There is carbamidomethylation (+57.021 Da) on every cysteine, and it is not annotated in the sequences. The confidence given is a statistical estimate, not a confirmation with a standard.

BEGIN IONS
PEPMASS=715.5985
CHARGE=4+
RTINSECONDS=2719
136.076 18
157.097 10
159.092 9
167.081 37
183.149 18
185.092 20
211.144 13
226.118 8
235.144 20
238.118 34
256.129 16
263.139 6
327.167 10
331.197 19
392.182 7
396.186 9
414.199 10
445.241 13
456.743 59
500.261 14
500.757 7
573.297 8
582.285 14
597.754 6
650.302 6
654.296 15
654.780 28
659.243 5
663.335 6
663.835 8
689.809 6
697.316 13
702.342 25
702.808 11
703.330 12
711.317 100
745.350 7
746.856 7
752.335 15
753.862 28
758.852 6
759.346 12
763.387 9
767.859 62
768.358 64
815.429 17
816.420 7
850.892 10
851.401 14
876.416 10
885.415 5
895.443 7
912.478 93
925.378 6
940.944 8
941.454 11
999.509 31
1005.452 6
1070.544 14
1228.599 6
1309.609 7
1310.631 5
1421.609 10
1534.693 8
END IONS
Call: LPQWTHPNSMDNLPSAASPLEQNPSK - 99%
PTMs: none
Chemical formula: C124H191N35O41S
Calculated mass: 2858.3657 Da
Mass error: -0.3 ppm
Cleavages seen: 14 of 25
Taxon: Homo sapiens
Order not shown by the fragments: L1-P2, Q3-T5, P7-D11, P14-A16, P24-K26
Ion assignments: y3-H2O 2+ 157.097, immonium W 159.092, internal PS-H2O 167.081, a2 183.149, internal PS 185.092, b2 211.144, internal PQ 226.118, internal PSA-H2O 238.118, internal PSA 256.129, internal PSAA 327.167, y3 331.197, internal PSAAS 414.199, y4 445.241, y8 2+ 456.743, y9 2+ 500.261, y5 573.297, internal PLEQN 582.285, internal PQWTH 650.302, b11 2+ 654.296, internal PNSMDN 659.243, y13 2+ 663.335, y13 2+ iso1 663.835, y6 702.342, b12-NH3 2+ 702.808, b12 2+ 711.317, y21 3+ 745.350, b13-H2O 2+ 758.852, b13-NH3 2+ 759.346, b6 763.387, b13 2+ 767.859, b13 2+ iso1 768.358, y7 815.429, b15-H2O 2+ 850.892, b15-H2O 2+ iso1 851.401, y8-NH3 895.443, y8 912.478, y9 999.509, y10 1070.544

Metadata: Sample: Homo sapiens. The sample: strain: HEK293T; medium: DMEM with 10% fetal calf serum and 2 mM glutamine; method: Q Exactive, HCD, label-free. The protein sample was treated with trypsin for digestion. Fragmentation was done with HCD.